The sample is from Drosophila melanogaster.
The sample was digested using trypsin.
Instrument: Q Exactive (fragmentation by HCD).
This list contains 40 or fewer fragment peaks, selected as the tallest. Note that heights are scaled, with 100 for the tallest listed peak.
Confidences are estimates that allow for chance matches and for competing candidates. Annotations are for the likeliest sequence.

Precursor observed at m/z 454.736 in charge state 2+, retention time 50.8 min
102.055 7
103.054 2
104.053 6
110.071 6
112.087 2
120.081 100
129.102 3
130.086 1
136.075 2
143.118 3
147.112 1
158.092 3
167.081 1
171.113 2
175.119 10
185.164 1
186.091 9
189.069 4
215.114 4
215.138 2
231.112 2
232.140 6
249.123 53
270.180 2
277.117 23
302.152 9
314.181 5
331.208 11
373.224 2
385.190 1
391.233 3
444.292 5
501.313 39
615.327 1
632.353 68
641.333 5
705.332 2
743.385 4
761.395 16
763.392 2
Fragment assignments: 175.12 -> y1 | 232.14 -> y2 | 331.21 -> y3 | 444.29 -> y4 | 501.31 -> y5 | 632.35 -> y6 | 761.40 -> y7 | 277.12 -> b2 | 158.09 -> y1-NH3 | 215.11 -> y2-NH3 | 314.18 -> y3-NH3 | 615.33 -> y6-NH3 | 743.39 -> y7-H2O | 249.12 -> a2 | 143.12 -> GL-CO internal | 171.11 -> GL internal | 189.07 -> MG internal | 270.18 -> GLV internal | 302.15 -> MGL internal | 102.06 -> imm E | 104.05 -> imm M | 112.09 -> imm R-NH3 | 120.08 -> imm F
Proposed peptide: FEMGLVGR
ID confidence: 0.99
Mods: none
Formula: C40H65N11O11S
Calculated monoisotopic mass: 907.4586 Da
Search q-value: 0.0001
Protein: Proteasome subunit alpha type-3 (Prosalpha7, Q9V5C6)
Position in protein: 211-218
Organism: Drosophila melanogaster
Residues the ladder does not order: none